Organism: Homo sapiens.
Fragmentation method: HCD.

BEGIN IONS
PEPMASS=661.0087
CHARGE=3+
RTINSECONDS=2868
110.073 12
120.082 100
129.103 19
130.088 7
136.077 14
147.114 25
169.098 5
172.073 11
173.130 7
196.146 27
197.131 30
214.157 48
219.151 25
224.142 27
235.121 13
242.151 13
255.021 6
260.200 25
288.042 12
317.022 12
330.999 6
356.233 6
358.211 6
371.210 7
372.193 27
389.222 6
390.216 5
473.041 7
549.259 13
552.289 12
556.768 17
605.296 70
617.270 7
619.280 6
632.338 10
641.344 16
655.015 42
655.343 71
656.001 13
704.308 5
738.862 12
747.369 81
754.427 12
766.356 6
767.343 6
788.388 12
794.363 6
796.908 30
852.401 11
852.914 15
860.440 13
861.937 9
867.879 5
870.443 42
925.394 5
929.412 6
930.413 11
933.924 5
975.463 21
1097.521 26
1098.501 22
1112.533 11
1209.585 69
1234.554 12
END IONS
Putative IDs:
  QLFVGNLPHDIDENELK [almost certain]
Mods: none
Calculated monoisotopic mass: 1979.9953 Da
Precursor mass error: +4.5 ppm
Protein match: Ras GTPase-activating protein-binding protein 2 (G3BP2, Q9UN86)
Location: 332-348
Species: Homo sapiens
Observed mass: 1980.004 Da
Stretches of unproven order: Q1-L2, G5-L7, I11-D12, E13-E15
Fragment ions: 120.082 = F immonium | 747.369 = y13 2+ | 655.343 = parent-NH3 3+ | 605.296 = y10 2+ | 1209.585 = y10 | 214.157 = a2 | 870.443 = y15 2+ | 655.015 = parent-H2O 3+ | 796.908 = y14 2+ | 224.142 = b2-H2O | 372.193 = b3-NH3 | 260.200 = y2 | 147.114 = y1 | 975.463 = y8 | 129.103 = y1-H2O | 556.768 = y9 2+ | 641.344 = b6-H2O | 852.914 = b15-NH3 2+ | 242.151 = b2 | 860.440 = y7 | 235.121 = int PH | 738.862 = y13-NH3 2+ | 110.073 = H immonium | 552.289 = b10-H2O 2+ | 788.388 = b14-NH3 2+ | 754.427 = b7-H2O | 172.073 = int GN | 852.401 = b15-H2O 2+ | 1112.533 = y9 | 632.338 = y5 | 861.937 = y15-NH3 2+ | 130.088 = y1-NH3 | 371.210 = b3-H2O | 389.222 = b3